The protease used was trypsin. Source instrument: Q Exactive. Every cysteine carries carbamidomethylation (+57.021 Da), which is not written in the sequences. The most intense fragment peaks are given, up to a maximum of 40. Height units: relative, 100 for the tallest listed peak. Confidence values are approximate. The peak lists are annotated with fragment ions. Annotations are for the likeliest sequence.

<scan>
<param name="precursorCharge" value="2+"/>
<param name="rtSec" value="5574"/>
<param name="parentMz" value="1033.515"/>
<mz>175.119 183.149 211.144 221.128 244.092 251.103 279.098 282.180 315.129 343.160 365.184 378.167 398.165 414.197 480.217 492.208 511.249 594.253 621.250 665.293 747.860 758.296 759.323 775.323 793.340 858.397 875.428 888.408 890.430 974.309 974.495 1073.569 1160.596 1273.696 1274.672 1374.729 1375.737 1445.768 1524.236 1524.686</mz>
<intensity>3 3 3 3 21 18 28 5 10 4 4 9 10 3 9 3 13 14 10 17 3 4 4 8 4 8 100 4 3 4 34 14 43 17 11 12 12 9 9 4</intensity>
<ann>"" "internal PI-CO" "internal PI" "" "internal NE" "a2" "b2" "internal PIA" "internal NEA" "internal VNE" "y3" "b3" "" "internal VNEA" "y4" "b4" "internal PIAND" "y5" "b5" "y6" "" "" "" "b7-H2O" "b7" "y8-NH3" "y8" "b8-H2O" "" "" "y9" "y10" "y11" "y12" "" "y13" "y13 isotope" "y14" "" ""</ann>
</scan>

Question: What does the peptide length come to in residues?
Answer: It contains 19 residues.

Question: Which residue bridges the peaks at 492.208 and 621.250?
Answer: The gap amounts to 129.042; the matching residue is glutamate (E) at residue mass 129.043.

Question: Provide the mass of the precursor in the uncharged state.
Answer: Using (m/z − 1.00728) × 2, the mass is 2065.015 Da.

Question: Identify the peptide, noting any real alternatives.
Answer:
1) DYVNEATISVVPIANDAM[Oxidation]K: confident

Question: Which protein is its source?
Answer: Ribonuclease Y (rny, A0ABM8RJZ5, Nitrospira defluvii), residues 209 to 227.

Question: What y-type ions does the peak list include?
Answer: y3, y4, y5, y6, y8, y9, y10, y11, y12, y13 and y14.

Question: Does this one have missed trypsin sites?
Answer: No missed cleavages.